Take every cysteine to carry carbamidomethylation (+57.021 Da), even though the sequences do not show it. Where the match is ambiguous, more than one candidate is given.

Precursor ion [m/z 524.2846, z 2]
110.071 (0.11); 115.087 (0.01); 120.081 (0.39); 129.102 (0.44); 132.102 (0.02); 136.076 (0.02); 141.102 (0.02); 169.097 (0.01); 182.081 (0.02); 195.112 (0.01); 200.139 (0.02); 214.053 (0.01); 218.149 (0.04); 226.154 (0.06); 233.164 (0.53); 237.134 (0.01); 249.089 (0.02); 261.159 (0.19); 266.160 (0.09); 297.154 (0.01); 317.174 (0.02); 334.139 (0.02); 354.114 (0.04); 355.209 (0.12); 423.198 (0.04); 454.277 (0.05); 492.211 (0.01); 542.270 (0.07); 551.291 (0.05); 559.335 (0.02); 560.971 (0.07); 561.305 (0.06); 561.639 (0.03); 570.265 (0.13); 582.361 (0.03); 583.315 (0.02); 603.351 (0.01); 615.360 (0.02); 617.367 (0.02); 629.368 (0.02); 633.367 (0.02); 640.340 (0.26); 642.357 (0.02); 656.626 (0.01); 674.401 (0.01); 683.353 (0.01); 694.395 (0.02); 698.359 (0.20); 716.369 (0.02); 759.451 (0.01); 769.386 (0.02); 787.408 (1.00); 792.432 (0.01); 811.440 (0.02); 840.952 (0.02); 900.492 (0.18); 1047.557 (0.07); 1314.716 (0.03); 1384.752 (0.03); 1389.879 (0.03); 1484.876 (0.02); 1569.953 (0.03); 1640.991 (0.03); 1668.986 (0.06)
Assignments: 218.149: y2 +KA, 355.209: y3 +H, 454.277: y4 +V, 583.315: y5 +E, 640.340: y6 +G, 787.408: y7 +F, 900.492: y8 +L, 261.159: b2 +FL, 200.139: y2-H2O, 233.164: a2, 1047.557: prec, 237.134: internal VH, 266.160: internal HK, 334.139: internal FGE, 423.198: internal GEVH, 110.071: H immonium, 120.081: F immonium
Possible sequences:
1. FLFGEVHKA 99%
Modified residues: none
Elemental formula: C51H74N12O12
Error: -0.3 ppm
Intensity explained: 62%
Bond coverage: 7 of 8
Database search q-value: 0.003
From protein: Protein MCM10 homolog (MCM10, Q7L590)
Measured neutral mass: 1046.555 Da

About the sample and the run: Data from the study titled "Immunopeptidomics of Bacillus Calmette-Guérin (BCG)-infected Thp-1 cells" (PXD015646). Sample details: organism: Homo sapiens infected with Mycobacterium bovis BCG; strain: THP-1; material: macrophage-like cells (PMA-differentiated); treatment: infection with BCG-GFP; extract: HLA class I-bound peptides (W6/32 immunoprecipitation); fraction: pooled even HPLC fractions. Note that the peptides were measured with no protease digestion. Source instrument: Orbitrap Fusion Lumos.